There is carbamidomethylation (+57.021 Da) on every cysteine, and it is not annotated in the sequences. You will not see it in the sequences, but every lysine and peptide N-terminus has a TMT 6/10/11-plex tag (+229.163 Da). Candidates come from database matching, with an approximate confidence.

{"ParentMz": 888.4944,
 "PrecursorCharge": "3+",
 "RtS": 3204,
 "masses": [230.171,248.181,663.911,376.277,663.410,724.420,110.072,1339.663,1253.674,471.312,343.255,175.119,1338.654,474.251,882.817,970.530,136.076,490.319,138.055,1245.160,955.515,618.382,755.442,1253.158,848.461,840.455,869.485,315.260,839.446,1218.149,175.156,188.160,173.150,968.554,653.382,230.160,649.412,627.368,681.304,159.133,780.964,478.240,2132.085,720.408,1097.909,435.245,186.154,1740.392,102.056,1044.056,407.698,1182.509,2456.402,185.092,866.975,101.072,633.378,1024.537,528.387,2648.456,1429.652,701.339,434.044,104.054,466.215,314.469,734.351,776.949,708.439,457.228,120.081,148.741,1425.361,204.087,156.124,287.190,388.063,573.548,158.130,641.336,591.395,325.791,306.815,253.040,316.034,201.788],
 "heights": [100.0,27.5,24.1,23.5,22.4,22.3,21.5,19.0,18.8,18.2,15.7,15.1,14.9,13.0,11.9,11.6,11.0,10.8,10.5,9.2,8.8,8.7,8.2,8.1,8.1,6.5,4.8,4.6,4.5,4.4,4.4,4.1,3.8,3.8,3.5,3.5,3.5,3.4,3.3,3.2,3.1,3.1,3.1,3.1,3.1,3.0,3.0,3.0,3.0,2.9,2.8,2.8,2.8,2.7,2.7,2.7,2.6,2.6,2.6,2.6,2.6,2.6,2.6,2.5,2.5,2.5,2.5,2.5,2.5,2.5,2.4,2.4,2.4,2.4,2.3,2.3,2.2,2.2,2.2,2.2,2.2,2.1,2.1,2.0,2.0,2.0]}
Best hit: IQFHNVKPECLDAYNK
Probability correct: 99%
Alternatives: nothing close
Elemental formula: C112[13C]12H194N27[15N]3O32S
Bonds covered: 12 of 15
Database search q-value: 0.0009
From protein: Nipsnap homolog 2 (NIPSNAP2, A0A669AYE2)
Position in protein: 142-157
Protein's organism: Oreochromis niloticus
Observed mass: 2662.461 Da
Interpreted peaks:
101.07,imm(Q)
102.06,imm(E)
110.07,imm(H)
120.08,imm(F)
136.08,imm(Y)
230.17,intact tag
315.26,a_1+
343.26,b_1+
376.28,y_1+
435.25,b_5++
471.31,b_2+
490.32,y_2+
618.38,b_3+
653.38,y_3+
663.41,b_7++
663.91,b_7++ isotope
708.44,internal HNVK
724.42,y_4+
755.44,b_4+
839.45,y_5+
848.46,y_10++
869.49,b_5+
882.82,prec-NH3+++
968.55,b_6+
970.53,b_12++
1338.65,y_9+
1339.66,y_9+ isotope

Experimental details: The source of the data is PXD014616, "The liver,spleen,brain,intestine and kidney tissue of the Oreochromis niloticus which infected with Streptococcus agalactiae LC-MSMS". Organism: Oreochromis niloticus niloticus. Recorded for this sample: fraction: 5. The proteins had been digested by trypsin. Instrument: Q Exactive, HCD.